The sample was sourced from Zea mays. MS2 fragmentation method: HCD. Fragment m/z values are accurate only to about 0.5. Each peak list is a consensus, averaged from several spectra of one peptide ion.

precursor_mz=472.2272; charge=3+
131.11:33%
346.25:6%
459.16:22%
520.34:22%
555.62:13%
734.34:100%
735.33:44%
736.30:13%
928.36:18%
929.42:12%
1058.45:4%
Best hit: ASQAEGHSSTNLGR (0.60); else other (0.40)
Peak assignments: 459.16 = y4, 734.34 = y7, 928.36 = y9, 520.34 = y10-H2O^2, 555.62 = y11-H2O^2, 131.11 = a2, 735.33 = y7+i, 929.42 = y9+i